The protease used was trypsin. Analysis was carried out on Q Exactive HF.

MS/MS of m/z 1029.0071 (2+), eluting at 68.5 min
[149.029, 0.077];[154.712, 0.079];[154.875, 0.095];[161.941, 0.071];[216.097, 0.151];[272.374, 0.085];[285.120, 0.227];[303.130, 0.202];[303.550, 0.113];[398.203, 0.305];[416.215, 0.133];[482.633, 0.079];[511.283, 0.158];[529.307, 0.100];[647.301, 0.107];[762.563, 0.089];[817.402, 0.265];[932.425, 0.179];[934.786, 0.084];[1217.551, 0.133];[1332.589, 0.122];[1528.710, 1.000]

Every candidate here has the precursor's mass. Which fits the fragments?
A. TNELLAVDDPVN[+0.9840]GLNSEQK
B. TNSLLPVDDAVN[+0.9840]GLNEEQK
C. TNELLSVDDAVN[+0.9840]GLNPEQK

Pick B, TNSLLPVDDAVN[+0.9840]GLNEEQK.

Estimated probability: 98%
Interpreted peaks: 216.097 b2; 285.120 b3-H2O; 303.130 b3; 398.203 b4-H2O; 416.215 b4; 511.283 b5-H2O; 529.307 b5; 647.301 y5; 817.402 y7; 932.425 y8; 1217.551 y11; 1332.589 y12; 1528.710 y14